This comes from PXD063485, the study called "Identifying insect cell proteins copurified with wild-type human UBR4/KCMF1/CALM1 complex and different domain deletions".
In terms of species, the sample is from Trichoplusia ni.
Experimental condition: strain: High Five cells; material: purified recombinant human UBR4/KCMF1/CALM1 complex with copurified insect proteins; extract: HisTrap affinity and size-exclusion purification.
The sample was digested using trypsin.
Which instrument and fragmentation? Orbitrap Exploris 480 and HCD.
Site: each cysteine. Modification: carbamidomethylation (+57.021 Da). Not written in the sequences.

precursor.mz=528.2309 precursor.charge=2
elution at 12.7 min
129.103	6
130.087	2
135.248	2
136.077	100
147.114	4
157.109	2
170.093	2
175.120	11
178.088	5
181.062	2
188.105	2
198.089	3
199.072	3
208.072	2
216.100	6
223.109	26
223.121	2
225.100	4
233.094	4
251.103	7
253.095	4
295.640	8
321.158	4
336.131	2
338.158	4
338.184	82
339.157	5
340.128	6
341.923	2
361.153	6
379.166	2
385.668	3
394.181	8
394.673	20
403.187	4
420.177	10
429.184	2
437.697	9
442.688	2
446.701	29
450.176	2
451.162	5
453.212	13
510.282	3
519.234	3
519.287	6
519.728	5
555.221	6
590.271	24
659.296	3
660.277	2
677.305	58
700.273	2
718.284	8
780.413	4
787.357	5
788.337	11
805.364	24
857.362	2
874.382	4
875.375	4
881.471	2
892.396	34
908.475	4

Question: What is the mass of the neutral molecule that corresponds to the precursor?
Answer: 1054.447 Da, obtained as 2 × (m/z − 1.00728).

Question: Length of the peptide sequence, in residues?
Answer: Residues: 8.

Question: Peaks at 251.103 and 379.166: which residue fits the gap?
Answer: The step is 128.063; glutamine (Q) has residue mass 128.059 and matches it.

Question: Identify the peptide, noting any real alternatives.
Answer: YSQSHDYR (firm)

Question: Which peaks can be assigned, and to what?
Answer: 136.077 = imm Y, 338.184 = y2, 677.305 = y5, 892.396 = y7, 446.701 = y7++, 223.109 = a2, 590.271 = y4, 805.364 = y6, 394.673 = y6-NH3++, 453.212 = y3, 788.337 = y6-NH3, 175.120 = y1, 437.697 = y7-H2O++, 295.640 = y4++, 394.181 = y6-H2O++, 718.284 = b6, 251.103 = b2, 216.100 = internal SQ, 340.128 = internal SHD, 361.153 = b3-H2O, 787.357 = y6-H2O, 339.157 = y5++, 253.095 = internal HD, 875.375 = y7-NH3, 874.382 = y7-H2O, 225.100 = internal SH, 403.187 = y6++, 321.158 = y2-NH3, 233.094 = b2-H2O, 519.234 = precursor-H2O++, 198.089 = internal SQ-H2O, 659.296 = y5-H2O, 700.273 = b6-H2O, 188.105 = internal SQ-CO, 660.277 = y5-NH3, 379.166 = b3, 157.109 = y1-H2O

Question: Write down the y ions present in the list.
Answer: y1, y2, y3, y4, y5, y6 and y7.